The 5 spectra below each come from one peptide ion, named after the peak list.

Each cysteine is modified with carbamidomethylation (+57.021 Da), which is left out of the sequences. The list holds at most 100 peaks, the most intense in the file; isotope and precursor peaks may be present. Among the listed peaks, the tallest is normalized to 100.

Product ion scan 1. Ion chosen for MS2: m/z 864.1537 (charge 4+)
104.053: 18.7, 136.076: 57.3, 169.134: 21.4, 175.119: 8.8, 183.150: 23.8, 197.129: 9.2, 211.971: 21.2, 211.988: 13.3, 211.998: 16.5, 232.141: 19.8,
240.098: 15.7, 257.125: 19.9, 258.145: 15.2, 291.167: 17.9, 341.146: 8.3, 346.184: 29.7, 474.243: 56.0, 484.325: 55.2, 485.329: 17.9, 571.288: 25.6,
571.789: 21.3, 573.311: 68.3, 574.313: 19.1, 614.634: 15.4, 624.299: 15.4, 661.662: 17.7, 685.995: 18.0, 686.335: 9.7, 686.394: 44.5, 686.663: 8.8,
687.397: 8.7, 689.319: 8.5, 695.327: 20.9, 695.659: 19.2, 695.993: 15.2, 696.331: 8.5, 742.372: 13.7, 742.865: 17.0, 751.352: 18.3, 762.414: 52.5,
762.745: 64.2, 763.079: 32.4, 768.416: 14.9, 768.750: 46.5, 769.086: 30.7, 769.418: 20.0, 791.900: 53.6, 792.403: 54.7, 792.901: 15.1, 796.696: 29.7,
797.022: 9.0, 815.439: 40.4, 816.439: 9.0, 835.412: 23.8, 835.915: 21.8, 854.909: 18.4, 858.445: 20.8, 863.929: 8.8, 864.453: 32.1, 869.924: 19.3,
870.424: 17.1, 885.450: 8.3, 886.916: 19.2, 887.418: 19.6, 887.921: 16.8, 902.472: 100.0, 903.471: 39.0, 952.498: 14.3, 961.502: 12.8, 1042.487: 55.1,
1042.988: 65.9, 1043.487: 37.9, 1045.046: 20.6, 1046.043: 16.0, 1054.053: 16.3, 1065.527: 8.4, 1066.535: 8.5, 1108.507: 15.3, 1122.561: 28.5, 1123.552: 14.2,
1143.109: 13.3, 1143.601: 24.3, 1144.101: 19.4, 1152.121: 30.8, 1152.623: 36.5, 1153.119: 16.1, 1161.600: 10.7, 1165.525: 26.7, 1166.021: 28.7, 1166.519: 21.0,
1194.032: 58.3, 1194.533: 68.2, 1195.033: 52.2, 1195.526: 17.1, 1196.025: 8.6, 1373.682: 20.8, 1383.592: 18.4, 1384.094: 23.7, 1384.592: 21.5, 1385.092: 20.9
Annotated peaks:
| m/z | ion |
|---|---|
| 104.053 | immonium M |
| 136.076 | immonium Y |
| 175.119 | y1 |
| 232.141 | y2 |
| 258.145 | int. GTV |
| 346.184 | y3 |
| 474.243 | y4 |
| 573.311 | y5 |
| 574.313 | y5 13C |
| 686.394 | y6 |
| 687.397 | y6 13C |
| 815.439 | y7 |
| 816.439 | y7 13C |
| 885.450 | y8-NH3 |
| 902.472 | y8 |
| 903.471 | y8 13C |
| 1065.527 | y9 |
| 1066.535 | y9 13C |
| 1122.561 | y10 |
| 1165.525 | y21^2 |
| 1166.021 | y21^2 13C |
| 1166.519 | y21^2 13C2 |
Possible sequences:
1) ARDEGATGLRPSGTVSCPICMDGYSEIVQNGR, probable, 90%
PTMs: only the fixed ones
Taxon: Homo sapiens
Neutral mass: 3452.586 Da
Order not fixed by the main ion series: A1-P11, S12-D22

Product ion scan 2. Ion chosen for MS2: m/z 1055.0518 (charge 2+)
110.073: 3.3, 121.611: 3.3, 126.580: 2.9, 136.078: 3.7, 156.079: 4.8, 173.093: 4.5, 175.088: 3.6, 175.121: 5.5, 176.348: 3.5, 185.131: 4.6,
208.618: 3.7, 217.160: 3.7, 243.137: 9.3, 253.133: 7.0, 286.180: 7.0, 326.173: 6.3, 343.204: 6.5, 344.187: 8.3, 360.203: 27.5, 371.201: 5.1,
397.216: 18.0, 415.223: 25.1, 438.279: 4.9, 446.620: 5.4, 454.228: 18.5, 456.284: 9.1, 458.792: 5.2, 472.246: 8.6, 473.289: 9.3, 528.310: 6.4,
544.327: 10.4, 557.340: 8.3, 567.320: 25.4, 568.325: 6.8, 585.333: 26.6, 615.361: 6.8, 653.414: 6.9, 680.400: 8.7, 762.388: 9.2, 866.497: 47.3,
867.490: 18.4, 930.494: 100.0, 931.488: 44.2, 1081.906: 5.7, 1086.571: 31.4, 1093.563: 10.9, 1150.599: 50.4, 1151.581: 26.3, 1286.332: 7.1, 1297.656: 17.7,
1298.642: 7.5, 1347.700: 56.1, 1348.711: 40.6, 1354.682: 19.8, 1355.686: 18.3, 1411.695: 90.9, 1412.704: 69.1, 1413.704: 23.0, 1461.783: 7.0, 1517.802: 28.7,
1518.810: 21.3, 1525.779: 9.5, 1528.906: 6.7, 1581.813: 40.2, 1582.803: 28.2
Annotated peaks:
| m/z | ion |
|---|---|
| 136.078 | immonium Y |
| 173.093 | int. TA |
| 175.121 | y1 |
| 185.131 | int. AL |
| 243.137 | b2 |
| 286.180 | int. TAL |
| 326.173 | b3-H2O |
| 343.204 | int. TALG |
| 344.187 | b3 |
| 360.203 | y3 |
| 397.216 | b4-H2O |
| 415.223 | b4 |
| 473.289 | y4 |
| 528.310 | b5 |
| 544.327 | y5 |
| 557.340 | a6 |
| 567.320 | b6-H2O |
| 568.325 | b6-H2O 13C |
| 585.333 | b6 |
| 615.361 | y6 |
| 680.400 | b7-H2O |
| 866.497 | y9-CH4SO |
| 930.494 | y9 |
| 1093.563 | y10 |
| 1150.599 | y11 |
| 1297.656 | y12 |
| 1347.700 | b14 |
| 1348.711 | b14 13C |
| 1354.682 | y13 |
| 1355.686 | y13 13C |
| 1411.695 | y14 |
| 1412.704 | y14 13C |
| 1413.704 | y14 13C2 |
| 1517.802 | y16-CH4SO |
| 1518.810 | y16-CH4SO 13C |
| 1581.813 | y16 |
| 1582.803 | y16 13C |
Possible sequences:
1) LETALGIGGFGYPAM(ox)AAINAR, confident, 99%
PTMs: oxidation on M15
Taxon: Homo sapiens
Neutral mass: 2108.089 Da
Order not fixed by the main ion series: L1-E2, P13-A14, N19-A20

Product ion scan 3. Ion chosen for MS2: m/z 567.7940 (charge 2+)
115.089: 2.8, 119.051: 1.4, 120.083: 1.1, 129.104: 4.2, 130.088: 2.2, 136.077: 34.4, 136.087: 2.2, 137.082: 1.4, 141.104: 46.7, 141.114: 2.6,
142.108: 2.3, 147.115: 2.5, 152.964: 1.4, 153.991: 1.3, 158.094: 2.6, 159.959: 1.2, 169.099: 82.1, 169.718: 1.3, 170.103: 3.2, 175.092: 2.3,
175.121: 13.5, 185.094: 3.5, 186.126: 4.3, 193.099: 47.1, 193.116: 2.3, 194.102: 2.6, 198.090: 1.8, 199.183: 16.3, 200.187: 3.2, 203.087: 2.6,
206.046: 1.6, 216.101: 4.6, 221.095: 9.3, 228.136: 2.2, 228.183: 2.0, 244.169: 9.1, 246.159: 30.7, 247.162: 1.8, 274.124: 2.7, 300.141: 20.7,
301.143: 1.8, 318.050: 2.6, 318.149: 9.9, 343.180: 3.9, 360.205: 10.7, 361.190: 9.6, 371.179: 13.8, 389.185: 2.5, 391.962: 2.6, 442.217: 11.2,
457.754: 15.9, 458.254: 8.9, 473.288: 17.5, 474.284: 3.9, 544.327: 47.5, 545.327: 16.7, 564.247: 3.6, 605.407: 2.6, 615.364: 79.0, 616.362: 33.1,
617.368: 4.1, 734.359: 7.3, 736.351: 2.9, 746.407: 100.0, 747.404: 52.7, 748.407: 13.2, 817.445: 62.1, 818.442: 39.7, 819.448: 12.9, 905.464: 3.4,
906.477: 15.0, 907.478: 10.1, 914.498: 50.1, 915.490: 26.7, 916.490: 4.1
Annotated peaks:
| m/z | ion |
|---|---|
| 136.077 | immonium Y |
| 137.082 | immonium Y 13C |
| 141.104 | int. PA-CO |
| 142.108 | int. PA-CO 13C |
| 158.094 | y1-NH3 |
| 169.099 | int. PA |
| 170.103 | int. PA 13C |
| 175.121 | y1 |
| 193.099 | a2 |
| 194.102 | a2 13C |
| 203.087 | b2-H2O |
| 221.095 | b2 |
| 228.136 | int. IN |
| 246.159 | y2 |
| 247.162 | y2 13C |
| 274.124 | int. AMA |
| 300.141 | b3-H2O |
| 301.143 | b3-H2O 13C |
| 318.149 | b3 |
| 343.180 | y3-NH3 |
| 360.205 | y3 |
| 361.190 | a4 |
| 371.179 | b4-H2O |
| 389.185 | b4 |
| 442.217 | int. PAMAA |
| 457.754 | y9^2 |
| 458.254 | y9^2 13C |
| 473.288 | y4 |
| 544.327 | y5 |
| 545.327 | y5 13C |
| 615.364 | y6 |
| 746.407 | y7 |
| 747.404 | y7 13C |
| 748.407 | y7 13C2 |
| 817.445 | y8 |
| 818.442 | y8 13C |
| 819.448 | y8 13C2 |
| 914.498 | y9 |
Possible sequences:
1) GYPAMAAINAR, confident, 99%
PTMs: none
Taxon: Homo sapiens
Neutral mass: 1133.573 Da
Order not fixed by the main ion series: G1-Y2

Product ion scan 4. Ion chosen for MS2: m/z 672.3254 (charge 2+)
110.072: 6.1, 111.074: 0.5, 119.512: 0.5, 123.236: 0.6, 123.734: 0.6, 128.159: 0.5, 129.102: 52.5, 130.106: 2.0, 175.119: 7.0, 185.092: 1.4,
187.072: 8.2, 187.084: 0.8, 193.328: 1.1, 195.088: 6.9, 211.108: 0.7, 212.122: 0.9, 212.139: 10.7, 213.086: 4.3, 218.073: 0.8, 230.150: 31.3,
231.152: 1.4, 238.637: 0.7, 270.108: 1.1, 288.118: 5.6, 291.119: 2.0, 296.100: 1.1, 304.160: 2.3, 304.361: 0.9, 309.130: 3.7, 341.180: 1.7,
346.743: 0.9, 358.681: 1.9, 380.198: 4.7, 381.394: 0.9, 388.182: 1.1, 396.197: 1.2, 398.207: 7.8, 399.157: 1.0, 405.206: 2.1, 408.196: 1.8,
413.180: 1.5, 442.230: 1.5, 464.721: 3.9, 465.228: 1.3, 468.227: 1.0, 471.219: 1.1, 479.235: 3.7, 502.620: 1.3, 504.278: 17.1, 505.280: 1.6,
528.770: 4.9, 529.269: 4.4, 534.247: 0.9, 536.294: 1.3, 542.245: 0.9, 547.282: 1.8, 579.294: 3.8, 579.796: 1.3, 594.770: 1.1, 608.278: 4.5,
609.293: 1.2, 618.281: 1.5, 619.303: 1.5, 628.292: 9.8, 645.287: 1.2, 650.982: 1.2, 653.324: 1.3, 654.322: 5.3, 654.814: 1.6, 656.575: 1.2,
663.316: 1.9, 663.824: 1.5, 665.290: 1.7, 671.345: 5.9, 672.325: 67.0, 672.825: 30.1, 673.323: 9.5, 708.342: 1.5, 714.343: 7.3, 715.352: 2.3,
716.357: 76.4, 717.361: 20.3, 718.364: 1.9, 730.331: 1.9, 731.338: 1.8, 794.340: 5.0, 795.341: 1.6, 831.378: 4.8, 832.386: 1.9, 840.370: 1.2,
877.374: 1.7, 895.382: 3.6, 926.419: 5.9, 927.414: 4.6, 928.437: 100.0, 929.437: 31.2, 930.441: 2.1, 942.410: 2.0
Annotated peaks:
| m/z | ion |
|---|---|
| 175.119 | y1 |
| 185.092 | int. PD-CO |
| 187.072 | b2 |
| 212.139 | int. TK-H2O |
| 213.086 | int. PD |
| 230.150 | int. TK |
| 231.152 | int. TK 13C |
| 270.108 | b3-H2O |
| 288.118 | b3 |
| 304.160 | y2 |
| 341.180 | int. KPD |
| 358.681 | y6^2 |
| 388.182 | y3-NH3 |
| 398.207 | b4-H2O |
| 405.206 | y3 |
| 442.230 | int. TKPD |
| 464.721 | y8^2 |
| 504.278 | y4 |
| 505.280 | y4 13C |
| 528.770 | y9^2 |
| 529.269 | y9^2 13C |
| 542.245 | int. PDVTE |
| 579.294 | y10^2 |
| 579.796 | y10^2 13C |
| 619.303 | y5 |
| 628.292 | b6 |
| 663.316 | precursor-H2O^2 |
| 672.325 | precursor^2 |
| 672.825 | precursor^2 13C |
| 673.323 | precursor^2 13C2 |
| 716.357 | y6 |
| 717.361 | y6 13C |
| 718.364 | y6 13C2 |
| 831.378 | y7 |
| 832.386 | y7 13C |
| 840.370 | b8 |
| 928.437 | y8 |
| 929.437 | y8 13C |
| 930.441 | y8 13C2 |
Possible sequences:
1) GETKPDPDVTER, confident, 99%
PTMs: none
Taxon: Homo sapiens
Neutral mass: 1342.636 Da
Order not fixed by the main ion series: G1-E2

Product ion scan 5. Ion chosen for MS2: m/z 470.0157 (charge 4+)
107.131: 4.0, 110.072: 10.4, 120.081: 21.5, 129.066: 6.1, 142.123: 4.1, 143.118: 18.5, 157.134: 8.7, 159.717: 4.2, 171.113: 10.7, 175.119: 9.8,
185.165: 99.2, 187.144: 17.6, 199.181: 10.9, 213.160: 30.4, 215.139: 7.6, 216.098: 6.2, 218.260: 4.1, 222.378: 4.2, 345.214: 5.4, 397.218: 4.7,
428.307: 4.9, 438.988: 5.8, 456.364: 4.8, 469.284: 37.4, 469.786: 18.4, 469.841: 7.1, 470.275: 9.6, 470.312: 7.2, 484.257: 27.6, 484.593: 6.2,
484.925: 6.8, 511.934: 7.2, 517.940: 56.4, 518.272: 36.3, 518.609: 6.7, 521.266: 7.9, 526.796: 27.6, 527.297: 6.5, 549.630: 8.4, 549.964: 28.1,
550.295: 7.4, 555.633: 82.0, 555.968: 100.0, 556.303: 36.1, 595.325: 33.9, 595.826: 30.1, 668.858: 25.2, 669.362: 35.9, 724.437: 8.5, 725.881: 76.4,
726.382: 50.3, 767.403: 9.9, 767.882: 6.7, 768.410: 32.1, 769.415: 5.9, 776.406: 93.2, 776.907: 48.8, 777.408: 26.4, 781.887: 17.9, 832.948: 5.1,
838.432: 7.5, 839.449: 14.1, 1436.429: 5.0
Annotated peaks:
| m/z | ion |
|---|---|
| 110.072 | immonium H |
| 120.081 | immonium F |
| 175.119 | y1 |
| 185.165 | a2 |
| 187.144 | int. LT-CO |
| 213.160 | b2 |
| 215.139 | int. LT |
| 216.098 | int. TN |
| 397.218 | y10^3 |
| 484.257 | y12^3 |
| 484.593 | y12^3 13C |
| 484.925 | y12^3 13C2 |
| 517.940 | y13^3 |
| 518.272 | y13^3 13C |
| 518.609 | y13^3 13C2 |
| 526.796 | y9^2 |
| 527.297 | y9^2 13C |
| 555.633 | y14^3 |
| 555.968 | y14^3 13C |
| 556.303 | y14^3 13C2 |
| 595.325 | y10^2 |
| 595.826 | y10^2 13C |
| 668.858 | y11^2 |
| 669.362 | y11^2 13C |
| 724.437 | y6 |
| 725.881 | y12^2 |
| 726.382 | y12^2 13C |
| 767.403 | y13-H2O^2 |
| 776.406 | y13^2 |
| 776.907 | y13^2 13C |
| 777.408 | y13^2 13C2 |
| 832.948 | y14^2 |
Possible sequences:
1) VILTNFHDGRPLPIER, confident, 99%
PTMs: none
Taxon: Homo sapiens
Neutral mass: 1876.034 Da
Order not fixed by the main ion series: V1-I2, D8-R10, P11-E15

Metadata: The sample was taken from Homo sapiens. Peptides were fragmented with HCD.